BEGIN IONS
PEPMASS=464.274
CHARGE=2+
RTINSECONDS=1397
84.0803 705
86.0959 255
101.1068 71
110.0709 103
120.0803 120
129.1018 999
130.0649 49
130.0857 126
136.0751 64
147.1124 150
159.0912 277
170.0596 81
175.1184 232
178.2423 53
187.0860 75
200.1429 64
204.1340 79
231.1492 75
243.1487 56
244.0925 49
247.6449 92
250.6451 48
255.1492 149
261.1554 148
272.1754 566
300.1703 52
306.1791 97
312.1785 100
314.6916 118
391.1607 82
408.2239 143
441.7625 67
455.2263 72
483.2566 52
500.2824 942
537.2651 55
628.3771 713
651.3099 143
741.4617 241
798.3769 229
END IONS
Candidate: WIKPVER 0.99
Chemical formula: C44H70N12O10
Calculated monoisotopic mass: 926.5338 Da
Explained intensity: 56%
Bonds covered: 4 of 6
Protein match: Isoleucine--tRNA ligase (ileS, A0AAD1BKA8)
Observed mass: 926.533 Da
Order not fixed by the main ion series: P4-E6
Assignments:
84.0803,Imm-K-17
86.0959,Imm-L/I
101.1068,Imm-K
159.0912,Imm-W
175.1184,y1
250.6451,y4^2
272.1754,a2
300.1703,b2
306.1791,y5-17^2
314.6916,y5^2
483.2566,y4-17
500.2824,y4
628.3771,y5
741.4617,y6

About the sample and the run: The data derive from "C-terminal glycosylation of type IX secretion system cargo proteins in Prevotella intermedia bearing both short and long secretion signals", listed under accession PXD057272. The biological material was derived from Prevotella intermedia ATCC 25611 = DSM 20706. enzyme=trypsin. Instrument | Orbitrap Fusion Lumos.